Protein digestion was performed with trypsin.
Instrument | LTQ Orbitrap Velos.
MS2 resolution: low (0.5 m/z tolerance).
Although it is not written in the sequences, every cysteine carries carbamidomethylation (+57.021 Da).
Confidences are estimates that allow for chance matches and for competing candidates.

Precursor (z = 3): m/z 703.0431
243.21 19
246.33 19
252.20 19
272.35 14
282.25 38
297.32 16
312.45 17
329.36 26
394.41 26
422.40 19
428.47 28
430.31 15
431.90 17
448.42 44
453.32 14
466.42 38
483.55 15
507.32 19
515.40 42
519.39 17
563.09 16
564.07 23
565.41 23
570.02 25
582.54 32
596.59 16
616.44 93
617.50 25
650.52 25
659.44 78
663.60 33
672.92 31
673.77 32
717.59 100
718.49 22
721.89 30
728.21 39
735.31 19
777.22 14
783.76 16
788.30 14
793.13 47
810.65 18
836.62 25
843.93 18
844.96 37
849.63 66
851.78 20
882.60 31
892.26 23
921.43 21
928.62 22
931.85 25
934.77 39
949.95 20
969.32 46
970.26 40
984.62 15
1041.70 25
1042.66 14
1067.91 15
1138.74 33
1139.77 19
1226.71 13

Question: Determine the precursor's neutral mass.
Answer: The calculation (m/z − 1.00728) × 3 returns 2106.107 Da.

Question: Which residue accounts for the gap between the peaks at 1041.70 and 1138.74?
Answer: The residue mass of proline (P) is 97.05, which matches the gap of 97.04.

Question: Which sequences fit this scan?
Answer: APAGNLETKSPGGPLTTSVGPR - 99%

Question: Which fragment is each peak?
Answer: 272.35 [y(2)], 297.32 [b(4)], 329.36 [y(3)], 428.47 [y(4)], 515.40 [y(5)], 570.02 [y(12)²⁺], 616.44 [y(6)], 617.50 [y(6) M+1], 717.59 [y(7)], 718.49 [y(7) M+1], 728.21 [y(15)²⁺], 882.60 [b(9)], 934.77 [y(19)²⁺], 984.62 [y(10)], 1041.70 [y(11)], 1042.66 [y(11) M+1], 1138.74 [y(12)], 1139.77 [y(12) M+1]

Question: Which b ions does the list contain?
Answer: b4 and b9.

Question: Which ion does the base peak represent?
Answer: Ion: y(7). m/z: 717.59. Corresponds to the last 7 residues (TTSVGPR), charge 1+.